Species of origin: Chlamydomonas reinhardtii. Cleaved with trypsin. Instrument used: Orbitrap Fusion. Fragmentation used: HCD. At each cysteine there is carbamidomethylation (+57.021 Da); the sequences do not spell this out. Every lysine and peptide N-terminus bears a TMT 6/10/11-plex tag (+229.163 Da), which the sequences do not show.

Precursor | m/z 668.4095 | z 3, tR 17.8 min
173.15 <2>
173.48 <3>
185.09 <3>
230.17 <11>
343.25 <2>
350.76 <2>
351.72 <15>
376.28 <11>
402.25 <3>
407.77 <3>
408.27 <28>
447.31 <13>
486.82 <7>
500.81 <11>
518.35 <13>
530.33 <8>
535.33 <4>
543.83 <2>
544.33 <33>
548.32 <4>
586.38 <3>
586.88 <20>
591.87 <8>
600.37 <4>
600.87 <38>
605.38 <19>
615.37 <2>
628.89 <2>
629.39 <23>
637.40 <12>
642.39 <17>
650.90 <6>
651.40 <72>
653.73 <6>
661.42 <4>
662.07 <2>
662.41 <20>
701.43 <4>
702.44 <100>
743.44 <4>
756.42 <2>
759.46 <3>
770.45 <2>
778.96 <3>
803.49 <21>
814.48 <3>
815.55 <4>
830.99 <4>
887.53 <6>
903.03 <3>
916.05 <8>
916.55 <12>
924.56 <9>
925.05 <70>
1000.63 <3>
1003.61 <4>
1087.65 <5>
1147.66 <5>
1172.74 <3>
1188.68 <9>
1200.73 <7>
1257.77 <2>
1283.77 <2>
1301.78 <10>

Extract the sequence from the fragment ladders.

At charge 3+, a precursor m/z of 668.4095 gives a neutral mass of 2002.207 Da.

Start at 19.018 (water plus a proton) and follow the y series from the C-terminus:
y1 376.28: +357.26 = K(+229.16)
y2 447.31: +71.03 = A
y3 518.35: +71.04 = A
y4 605.38: +87.03 = S
y5 702.44: +97.06 = P
y6 803.49: +101.05 = T
y? 1188.68: +385.19 = an unassigned stretch
Beyond the last y ion, up to the whole peptide (MH+): 814.53 = an unassigned stretch

b series, N-terminal end first, starting from the mass of a proton (1.007):
b1 343.25: +342.24 = L/I with the terminal +229.16
b3 815.55: +472.30 = perhaps D + K(+229.16) (order unknown)
b? 1087.65: +272.10 = an unassigned stretch
b? 1200.73: +113.08 = L/I
b? 1301.78: +101.05 = T

Partial sequence: L[gap 472.30][gap 272.10]LTPSAAK. L = Leu or Ile.

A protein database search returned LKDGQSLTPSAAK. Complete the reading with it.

Gap 472.30 -> K(+229.16)D (472.285)
Gap 272.10 -> GQS (272.112)
Peptide mass: 2002.203 Da (calculated).

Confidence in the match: 0.99
Ions assigned: y1 at 376.28, y2 at 447.31, y3 at 518.35, y4 at 605.38, y5 at 702.44, y5++ at 351.72, y6 at 803.49, y6++ at 402.25, y10 at 1188.68, y12++ at 830.99, b1 at 343.25, b2++ at 350.76, b3 at 815.55, b3++ at 408.27, b5++ at 500.81, b6 at 1087.65, b6++ at 544.33, b7 at 1200.73, b7++ at 600.87, b8 at 1301.78, b8++ at 651.40, b10++ at 743.44, b11++ at 778.96, b12++ at 814.48, b6-H2O++ at 535.33, b7-H2O++ at 591.87, b8-H2O at 1283.77, b8-H2O++ at 642.39, b11-NH3++ at 770.45, a7 at 1172.74, precursor-H2O+++ at 662.41, internal-PS at 185.09, intact tag at 230.17